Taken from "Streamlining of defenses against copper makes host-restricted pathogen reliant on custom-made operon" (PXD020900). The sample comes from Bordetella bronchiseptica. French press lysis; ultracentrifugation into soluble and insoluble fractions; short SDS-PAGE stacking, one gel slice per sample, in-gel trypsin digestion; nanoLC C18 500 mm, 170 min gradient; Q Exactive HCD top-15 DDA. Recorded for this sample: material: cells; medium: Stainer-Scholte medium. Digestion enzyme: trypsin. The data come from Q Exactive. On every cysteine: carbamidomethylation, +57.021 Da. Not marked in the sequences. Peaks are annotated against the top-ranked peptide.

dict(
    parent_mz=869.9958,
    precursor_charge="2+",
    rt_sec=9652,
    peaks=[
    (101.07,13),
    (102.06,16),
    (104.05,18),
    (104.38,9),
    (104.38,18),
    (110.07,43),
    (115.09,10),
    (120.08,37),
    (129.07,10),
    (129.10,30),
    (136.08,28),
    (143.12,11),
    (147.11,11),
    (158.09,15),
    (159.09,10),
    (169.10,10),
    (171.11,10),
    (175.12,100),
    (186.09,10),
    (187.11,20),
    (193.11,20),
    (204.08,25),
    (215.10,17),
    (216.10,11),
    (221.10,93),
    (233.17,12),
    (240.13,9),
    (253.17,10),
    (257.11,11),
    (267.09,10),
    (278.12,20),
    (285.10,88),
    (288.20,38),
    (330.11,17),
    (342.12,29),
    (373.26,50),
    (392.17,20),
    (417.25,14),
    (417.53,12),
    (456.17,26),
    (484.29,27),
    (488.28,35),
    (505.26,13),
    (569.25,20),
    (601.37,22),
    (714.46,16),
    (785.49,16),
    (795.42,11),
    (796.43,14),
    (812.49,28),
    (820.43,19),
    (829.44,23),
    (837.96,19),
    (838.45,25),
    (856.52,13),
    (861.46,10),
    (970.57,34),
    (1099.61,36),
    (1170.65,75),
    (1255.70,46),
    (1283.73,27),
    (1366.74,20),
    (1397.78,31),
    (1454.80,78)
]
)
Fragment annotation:
| m/z | ion |
|---|---|
| 175.12 | y1+ +R |
| 373.26 | y3+ +VV |
| 488.28 | y4+ +D |
| 1255.70 | y12+ |
| 215.10 | b2+ +DV |
| 484.29 | b4+ +IR |
| 1366.74 | b13+ |
| 158.09 | y1-NH3+ |
| 187.11 | a2+ |
| 101.07 | Imm-Q |
Leading candidate: DVIRPSLTAQAVDVVR, good
Mods: none
Chemical formula: C75H131N23O24
Theoretical neutral mass: 1737.9737 Da
Mass error: +1.9 ppm
Bond coverage: 5 of 15
Species: Bordetella bronchiseptica
Order not fixed by the main ion series: D1-V2, I3-R4, P5-V12
Likely interfering peptide: M[Oxidation]HGNLAENAALLAELR (2+), giving b2+ 285.10, y2+ 288.20, b3+ 342.12, y3+ 417.25, b4+ 456.17, b5+ 569.25, y5+ 601.37, y6+ 714.46, y7+ 785.49, y8+ 856.52, y9+ 970.57, y10+ 1099.61, y11+ 1170.65, y12+ 1283.73, y13+ 1397.78, y14+ 1454.80